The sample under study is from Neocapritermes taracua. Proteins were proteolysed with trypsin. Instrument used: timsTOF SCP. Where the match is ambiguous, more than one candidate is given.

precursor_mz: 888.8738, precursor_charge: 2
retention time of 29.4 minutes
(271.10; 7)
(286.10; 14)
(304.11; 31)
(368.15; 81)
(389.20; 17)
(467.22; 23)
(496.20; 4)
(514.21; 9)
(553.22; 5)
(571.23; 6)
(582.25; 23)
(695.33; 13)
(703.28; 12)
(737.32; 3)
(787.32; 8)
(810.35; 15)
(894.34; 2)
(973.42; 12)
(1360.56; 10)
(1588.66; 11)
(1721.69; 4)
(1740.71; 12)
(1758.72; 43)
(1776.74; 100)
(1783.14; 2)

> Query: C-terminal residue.
That is histidine (H).

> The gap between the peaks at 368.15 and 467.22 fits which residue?
Observed difference: 99.07. Matching residue: valine (V). Residue mass: 99.07.

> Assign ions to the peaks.
271.10	y2
286.10	b3-H2O
304.11	b3
368.15	y3
467.22	y4
514.21	b5-NH3
571.23	b6-NH3
582.25	y5
695.33	y6
703.28	b7
737.32	y13(2+)
810.35	y7
973.42	y8
1360.56	y12
1588.66	y14
1776.74	prec

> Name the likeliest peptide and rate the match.
STDLNGDTYDLDVPDH
Confidence in the match: almost certain
Next best: none close

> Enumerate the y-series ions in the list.
y2, y3, y4, y5, y6, y7, y8, y12, y13 and y14.

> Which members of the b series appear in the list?
b3 and b7.

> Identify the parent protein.
Laccase BP76 (A0A0S3AND7), residues 204 to 219.

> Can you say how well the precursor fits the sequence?
The calculated m/z equals 888.8816; accordingly, the error equals -8.7 ppm.